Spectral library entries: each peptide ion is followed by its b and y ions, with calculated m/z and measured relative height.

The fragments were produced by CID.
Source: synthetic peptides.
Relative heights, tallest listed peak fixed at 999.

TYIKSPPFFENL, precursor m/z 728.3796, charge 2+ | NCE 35
246.14 134 y2
265.12 605 b2
375.19 90 y3
378.20 456 b3
506.30 243 b4
522.26 293 y4
541.29 73 b9++
593.33 755 b5
596.32 999 y10++
605.81 314 b10++
662.83 695 b11++
669.32 49 y5
677.86 79 y11++
690.38 189 b6
766.38 170 y6
787.43 29 b7
863.43 794 y7
934.50 398 b8
950.46 933 y8
1078.56 669 y9
1081.57 513 b9
1191.64 598 y10
1210.61 460 b10
1324.66 17 b11
1354.70 1 y11

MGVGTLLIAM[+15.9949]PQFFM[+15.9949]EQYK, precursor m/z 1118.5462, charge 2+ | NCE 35
345.16 4 b4
438.23 13 y3
446.21 16 b5
559.29 11 b6
567.28 20 y4
617.28 12 y9++
672.37 83 b7
714.31 41 y5
726.32 9 y11++
782.86 30 y12++
785.46 63 b8
839.40 35 y13++
856.50 64 b9
861.38 59 y6
895.95 10 y14++
946.47 16 y15++
974.98 20 y16++
1003.53 215 b10
1008.45 59 y7
1024.52 18 y17++
1053.03 28 y18++
1100.58 145 b11
1136.51 14 y8
1228.64 16 b12
1233.56 999 y9
1375.71 28 b13
1380.60 328 y10
1451.63 504 y11
1522.78 19 b14
1564.72 288 y12
1669.82 11 b15
1677.80 82 y13
1790.89 16 y14
1798.86 7 b16
1891.93 1 y15
1926.92 20 b17

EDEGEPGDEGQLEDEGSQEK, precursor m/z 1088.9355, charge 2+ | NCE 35
374.12 6 b3
404.21 5 y3
431.14 5 b4
491.25 9 y4
548.27 50 y5
560.18 67 b5
610.28 1 y11++
657.24 3 b6
674.80 2 y12++
677.31 64 y6
714.26 7 b7
732.31 1 y13++
792.34 115 y7
809.35 999 y15++
829.28 29 b8
873.87 23 y16++
902.38 66 y17++
921.38 95 y8
958.33 47 b9
966.90 53 y18++
1015.35 10 b10
1024.41 5 y19++
1034.46 107 y9
1143.41 36 b11
1162.52 16 y10
1219.54 114 y11
1256.49 38 b12
1348.59 88 y12
1385.53 37 b13
1463.61 18 y13
1500.56 24 b14
1520.63 12 y14
1617.69 336 y15
1629.60 18 b15
1686.62 5 b16
1746.73 2 y16
1773.66 4 b17
1803.75 3 y17
1901.72 5 b18

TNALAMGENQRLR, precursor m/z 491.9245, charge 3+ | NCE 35
175.12 6 y1
216.10 156 b2
287.14 118 b3
288.20 21 y2
343.71 39 y5++
400.22 65 b4
408.23 15 y6++
436.74 130 y7++
444.30 9 y3
471.26 63 b5
502.26 155 y8++
537.78 941 y9++
572.36 2 y4
594.32 534 y10++
602.30 13 b6
629.84 999 y11++
650.33 4 b12++
659.32 5 b7
686.86 74 y12++
788.36 3 b8
815.45 1 y6
902.40 1 b9

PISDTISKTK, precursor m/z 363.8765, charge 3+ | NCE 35
147.11 14 y1
211.14 97 b2
232.15 109 y4++
248.16 72 y2
288.69 43 y5++
298.18 18 b3
339.21 356 y6++
376.26 46 y3
396.73 14 y7++
413.20 228 b4
421.73 2 b8++
440.24 773 y8++
463.29 999 y4
472.26 34 b9++
496.78 446 y9++
514.25 487 b5
576.37 63 y5
627.33 23 b6
677.42 23 y6
714.37 2 b7
792.45 6 y7
842.46 4 b8
879.48 1 y8
943.51 1 b9

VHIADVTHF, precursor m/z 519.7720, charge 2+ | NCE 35
166.09 86 y1
211.13 4 b4++
237.13 673 b2
252.13 2 y4++
303.15 80 y2
318.18 1 b6++
345.17 1 y6++
350.22 446 b3
404.19 46 y3
421.26 58 b4
437.23 310 b8++
470.24 542 y8++
503.26 148 y4
536.28 95 b5
618.29 86 y5
635.35 37 b6
689.33 531 y6
736.40 67 b7
802.41 999 y7
873.46 20 b8
939.47 4 y8

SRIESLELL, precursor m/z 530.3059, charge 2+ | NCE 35
244.14 7 b2
245.19 83 y2
287.15 1 b5++
343.70 4 b6++
357.22 7 b3
374.23 29 y3
408.22 63 b7++
464.76 999 b8++
486.27 37 b4
487.31 15 y4
573.30 12 b5
574.34 21 y5
686.38 72 b6
703.39 4 y6
815.43 223 b7
816.47 87 y7
928.51 229 b8

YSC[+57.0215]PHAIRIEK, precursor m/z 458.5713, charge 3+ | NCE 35
138.58 1 y2++
147.11 29 y1
195.12 3 y3++
251.10 135 b2
273.17 3 y4++
276.16 5 y2
323.13 31 b5++
329.72 14 y5++
358.64 11 b6++
365.23 83 y6++
389.24 11 y3
411.13 43 b3
415.19 10 b7++
433.76 295 y7++
482.29 756 y8++
493.24 9 b8++
508.19 4 b4
545.34 13 y4
549.78 10 b9++
562.31 756 y9++
605.82 999 y10++
614.30 94 b10++
645.24 17 b5
658.42 29 y5
716.28 6 b6
729.46 51 y6
829.37 6 b7
866.52 11 y7
963.57 8 y8
985.47 1 b8
1098.55 1 b9